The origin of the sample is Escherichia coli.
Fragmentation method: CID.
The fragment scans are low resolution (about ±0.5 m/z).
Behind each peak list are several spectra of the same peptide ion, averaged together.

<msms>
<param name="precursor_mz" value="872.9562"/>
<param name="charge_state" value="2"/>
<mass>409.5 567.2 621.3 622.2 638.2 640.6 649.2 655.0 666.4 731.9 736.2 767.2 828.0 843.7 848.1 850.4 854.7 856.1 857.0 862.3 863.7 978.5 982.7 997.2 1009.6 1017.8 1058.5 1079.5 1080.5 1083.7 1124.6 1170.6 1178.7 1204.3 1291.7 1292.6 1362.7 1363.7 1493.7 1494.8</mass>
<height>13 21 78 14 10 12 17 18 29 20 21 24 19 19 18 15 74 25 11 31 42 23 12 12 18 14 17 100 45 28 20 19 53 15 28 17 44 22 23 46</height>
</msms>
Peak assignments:
b_5	567.2
y_5	621.3
y_5 isotope	622.2
a_6	638.2
b_6-NH3	649.2
b_6	666.4
y_6	736.2
b_7	767.2
b_8-H2O	862.3
prec-H2O 2+	863.7
y_8	978.5
b_9	1009.6
y_9	1079.5
y_9 isotope	1080.5
b_10	1124.6
y_10	1178.7
y_11	1291.7
y_11 isotope	1292.6
y_12	1362.7
y_12 isotope	1363.7
y_13	1493.7
First choice: HNMALVTIEDLVAYR - very strong
Calculated monoisotopic mass: 1743.8978 Da; Share of listed intensity explained: 63%; Bond coverage: 8 of 14; Protein: 3,4-dihydroxy-2-butanone 4-phosphate synthase (ribB, P0A7J0); Protein's organism: Escherichia coli